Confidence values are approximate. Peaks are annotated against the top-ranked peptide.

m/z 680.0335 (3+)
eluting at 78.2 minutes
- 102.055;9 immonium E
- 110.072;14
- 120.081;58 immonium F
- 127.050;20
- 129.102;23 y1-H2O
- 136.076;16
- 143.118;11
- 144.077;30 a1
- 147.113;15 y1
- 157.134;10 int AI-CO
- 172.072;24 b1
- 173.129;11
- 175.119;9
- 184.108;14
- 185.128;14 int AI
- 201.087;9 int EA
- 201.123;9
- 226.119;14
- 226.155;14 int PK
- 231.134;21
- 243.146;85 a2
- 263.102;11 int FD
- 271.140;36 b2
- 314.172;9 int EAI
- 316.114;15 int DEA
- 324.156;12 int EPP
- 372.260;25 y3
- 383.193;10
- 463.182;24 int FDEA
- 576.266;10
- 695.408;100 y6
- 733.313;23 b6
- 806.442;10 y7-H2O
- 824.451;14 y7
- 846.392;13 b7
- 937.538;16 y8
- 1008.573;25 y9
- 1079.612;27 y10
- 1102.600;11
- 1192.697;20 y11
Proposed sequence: (+57.02)-NVFDEAILAALEPPEPKK
Assignment confidence: 0.90
Elemental formula: C93H148N22O29; Monoisotopic mass: 2037.0783 Da; Share of listed intensity explained: 80%; Backbone bonds with an ion: 11 of 17

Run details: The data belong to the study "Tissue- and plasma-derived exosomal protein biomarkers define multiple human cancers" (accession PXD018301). Species listed for the study: Homo sapiens and Mus musculus. Conditions of this sample: strain: 4T1 (breast cancer cell line); material: exosomes from cell culture supernatant; extract: sequential ultracentrifugation, tryptic digest. Proteins were digested with trypsin. For these spectra the fragmentation method was HCD.